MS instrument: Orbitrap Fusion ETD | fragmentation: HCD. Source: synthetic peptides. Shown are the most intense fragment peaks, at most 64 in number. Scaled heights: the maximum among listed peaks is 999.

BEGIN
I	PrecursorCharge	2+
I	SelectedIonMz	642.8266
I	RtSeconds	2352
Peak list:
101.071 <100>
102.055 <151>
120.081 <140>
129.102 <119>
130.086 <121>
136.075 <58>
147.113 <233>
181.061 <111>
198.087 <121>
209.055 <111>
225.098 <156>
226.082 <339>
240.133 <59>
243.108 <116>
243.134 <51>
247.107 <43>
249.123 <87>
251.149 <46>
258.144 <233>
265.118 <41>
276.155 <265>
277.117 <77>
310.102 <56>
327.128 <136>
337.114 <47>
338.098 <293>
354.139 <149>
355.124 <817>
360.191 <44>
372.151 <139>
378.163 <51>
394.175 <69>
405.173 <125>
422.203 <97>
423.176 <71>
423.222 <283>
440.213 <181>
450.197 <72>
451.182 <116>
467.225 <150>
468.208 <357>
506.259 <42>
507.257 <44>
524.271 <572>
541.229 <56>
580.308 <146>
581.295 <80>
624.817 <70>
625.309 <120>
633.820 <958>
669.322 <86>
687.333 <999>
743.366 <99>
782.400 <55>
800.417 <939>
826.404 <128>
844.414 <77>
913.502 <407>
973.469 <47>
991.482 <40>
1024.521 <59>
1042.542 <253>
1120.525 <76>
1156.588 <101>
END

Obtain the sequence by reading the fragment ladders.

With a charge of 2+, the precursor at m/z 642.8266 amounts to 1283.639 Da as a neutral molecule.

y series from the C-terminal end, starting value H2O + H+ (19.018):
y1 147.113: +128.095 = K
y2 276.155: +129.042 = E
y3 423.222: +147.067 = F
y4 524.271: +101.049 = T
y5 687.333: +163.062 = Y
y6 800.417: +113.084 = L/I
y7 913.502: +113.085 = L/I
y8 1042.542: +129.040 = E
y9 1156.588: +114.046 = N
From the final y ion to the full peptide (MH+): 128.06 = Q

b series (read from the N-terminus; start 1.007, a proton):
b2 243.108: +242.101 = a gap (could be N + Q, in either order)
b3 372.151: +129.043 = E

For the matched peptide, QNELLYTFEK, the calculated mass is 1283.640 Da. The steps do not tell L from I, so the letters chosen there are not shown by the ladders.

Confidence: almost certain
Assignments: 101.071 a1 | 102.055 imm E | 120.081 imm F | 129.102 y1-H2O | 130.086 y1-NH3 | 136.075 imm Y | 147.113 y1 | 225.098 b2-H2O | 226.082 b2-NH3 | 243.108 b2 | 243.134 internal-EL | 247.107 internal-YT-H2O | 249.123 internal-TF | 258.144 y2-H2O | 265.118 internal-YT | 276.155 y2 | 277.117 internal-FE | 354.139 b3-H2O | 355.124 b3-NH3 | 372.151 b3 | 378.163 internal-TFE | 423.222 y3 | 467.225 b4-H2O | 468.208 b4-NH3 | 506.259 y4-H2O | 524.271 y4 | 541.229 internal-YTFE | 580.308 b5-H2O | 581.295 b5-NH3 | 633.820 prec-H2O^2+ | 669.322 y5-H2O | 687.333 y5 | 743.366 b6-H2O | 782.400 y6-H2O | 800.417 y6 | 844.414 b7-H2O | 913.502 y7 | 991.482 b8-H2O | 1042.542 y8 | 1120.525 b9-H2O | 1156.588 y9